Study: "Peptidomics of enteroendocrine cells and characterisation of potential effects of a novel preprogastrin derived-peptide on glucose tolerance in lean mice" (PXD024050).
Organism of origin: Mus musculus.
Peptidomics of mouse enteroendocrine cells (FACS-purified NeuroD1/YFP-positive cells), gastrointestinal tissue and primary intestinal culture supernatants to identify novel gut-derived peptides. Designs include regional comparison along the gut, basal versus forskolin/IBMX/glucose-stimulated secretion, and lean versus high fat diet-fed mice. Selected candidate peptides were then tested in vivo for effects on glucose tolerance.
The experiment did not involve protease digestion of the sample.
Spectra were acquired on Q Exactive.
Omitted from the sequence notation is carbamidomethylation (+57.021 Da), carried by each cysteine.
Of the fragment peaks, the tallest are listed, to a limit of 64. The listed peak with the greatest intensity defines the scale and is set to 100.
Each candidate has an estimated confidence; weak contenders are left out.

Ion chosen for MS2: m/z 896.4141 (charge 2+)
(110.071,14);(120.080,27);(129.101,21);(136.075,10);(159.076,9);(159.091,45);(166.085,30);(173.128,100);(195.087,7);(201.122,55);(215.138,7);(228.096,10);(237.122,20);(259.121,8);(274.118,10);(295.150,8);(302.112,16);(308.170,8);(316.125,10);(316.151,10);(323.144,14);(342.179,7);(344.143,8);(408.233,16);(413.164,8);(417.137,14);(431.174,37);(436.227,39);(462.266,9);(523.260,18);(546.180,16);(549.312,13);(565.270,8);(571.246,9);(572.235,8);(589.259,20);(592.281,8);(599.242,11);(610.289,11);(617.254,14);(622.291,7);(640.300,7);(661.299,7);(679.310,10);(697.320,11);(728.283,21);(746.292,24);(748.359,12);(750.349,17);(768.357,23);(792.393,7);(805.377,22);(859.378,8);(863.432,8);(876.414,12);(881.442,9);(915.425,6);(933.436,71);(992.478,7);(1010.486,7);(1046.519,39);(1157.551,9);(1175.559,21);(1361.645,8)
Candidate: SLDDWEIGAGHLSSSAF (confidence 99%)
Elemental formula: C79H114N20O28
Calculated monoisotopic mass: 1790.8111 Da
Precursor mass error: +1.4 ppm
Matched intensity: 70%
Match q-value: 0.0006
Source protein: LIM domain and actin-binding protein 1 (Lima1, Q9ERG0)
Protein positions: 230-246
Taxon: Mus musculus
Order taken from the database: S1-L2, H11-S15
What each peak is: 110.071 H immonium | 120.080 F immonium | 159.076 internal-SA | 159.091 W immonium | 166.085 y1 | 173.128 a2 | 195.087 internal-GH | 201.122 b2 | 237.122 y2 | 274.118 internal-DW-CO | 302.112 internal-DW | 308.170 internal-GHL | 316.125 internal-WE | 316.151 b3 | 323.144 internal-GAGH | 344.143 internal-LDD | 413.164 b4-H2O | 417.137 internal-DDW | 431.174 b4 | 546.180 internal-DDWE | 589.259 a5 | 599.242 b5-H2O | 617.254 b5 | 728.283 b6-H2O | 746.292 b6 | 748.359 y7 | 805.377 y8 | 859.378 b7 | 876.414 y9 | 915.425 y10-H2O | 933.436 y10 | 1046.519 y11 | 1157.551 y12-H2O | 1175.559 y12 | 1361.645 y13